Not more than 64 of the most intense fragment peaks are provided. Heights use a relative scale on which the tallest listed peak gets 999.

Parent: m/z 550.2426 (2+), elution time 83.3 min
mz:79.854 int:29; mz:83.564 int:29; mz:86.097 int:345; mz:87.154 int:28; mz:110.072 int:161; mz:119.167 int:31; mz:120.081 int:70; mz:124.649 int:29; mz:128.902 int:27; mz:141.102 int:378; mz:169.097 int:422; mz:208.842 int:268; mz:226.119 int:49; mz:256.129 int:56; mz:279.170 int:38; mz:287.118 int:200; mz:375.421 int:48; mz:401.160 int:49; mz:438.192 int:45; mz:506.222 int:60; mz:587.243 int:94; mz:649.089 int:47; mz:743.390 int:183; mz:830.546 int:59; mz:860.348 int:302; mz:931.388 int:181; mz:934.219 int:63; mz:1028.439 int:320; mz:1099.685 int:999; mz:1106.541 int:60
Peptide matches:
1. APASWWNHM (high, 99%)
PTMs: none
Molecular formula: C51H66N14O12S
Mass error: +0.1 ppm
Share of listed intensity explained: 47%
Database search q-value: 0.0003
Organism: Homo sapiens
Neutral mass: 1098.471 Da
Order not fixed by the main ion series: S4-W5, H8-M9
Peaks accounted for:
b2: 169.097
a2: 141.102
y8: 1028.439
y6: 860.348
y2: 287.118
y7: 931.388
immonium H: 110.072
y4: 587.243
int(PAS): 256.129
y3: 401.160
int(WNH): 438.192

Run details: The sample under study is from Homo sapiens. Sample conditions: material: lung tumor tissue; clinical group: non-small cell lung carcinoma; extract: MHC class I immunoprecipitation (W6/32), eluted peptides. No enzymatic digestion preceded the measurement of these peptides. The mass spectrometer was orbitrap.